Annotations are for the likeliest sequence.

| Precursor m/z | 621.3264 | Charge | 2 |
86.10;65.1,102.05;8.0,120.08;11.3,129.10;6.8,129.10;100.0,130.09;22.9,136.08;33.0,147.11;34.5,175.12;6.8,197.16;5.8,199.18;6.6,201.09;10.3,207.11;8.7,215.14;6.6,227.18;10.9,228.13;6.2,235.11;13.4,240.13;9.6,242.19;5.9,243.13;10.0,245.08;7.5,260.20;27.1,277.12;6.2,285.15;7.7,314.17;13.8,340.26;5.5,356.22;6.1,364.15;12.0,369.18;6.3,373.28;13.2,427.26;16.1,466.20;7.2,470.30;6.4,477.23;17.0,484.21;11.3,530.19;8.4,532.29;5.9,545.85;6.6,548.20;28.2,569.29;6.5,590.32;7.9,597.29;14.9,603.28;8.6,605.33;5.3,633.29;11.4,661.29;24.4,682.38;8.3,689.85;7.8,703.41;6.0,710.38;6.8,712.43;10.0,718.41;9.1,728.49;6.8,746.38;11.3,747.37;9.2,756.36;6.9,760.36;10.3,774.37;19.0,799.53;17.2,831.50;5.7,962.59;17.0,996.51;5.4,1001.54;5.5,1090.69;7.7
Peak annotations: imm L/I (86.10), imm F (120.08), y1-H2O+ (129.10), y1-NH3+ (130.09), imm Y (136.08), y1+ (147.11), b2+ (277.12), b3+ (364.15), ILKN[Deamidated] internal (470.30), b4+ (477.23), b5+ (590.32), b6+ (718.41)
Shortlist: {"[Acetyl]-YASILKN[Deamidated]N[Deamidated]FK": "highly likely, 95%"}
Modifications: acetylation on the N-terminus, deamidation on N7 and deamidation on N8; Calculated mass: 1240.6340 Da; Intensity explained: 39%

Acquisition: The sample originates from Borreliella burgdorferi. Experimental condition: run type: fraction series; strain: B31-5A4; extract: total proteome, high pH reversed-phase fractionation; fraction: fraction 13.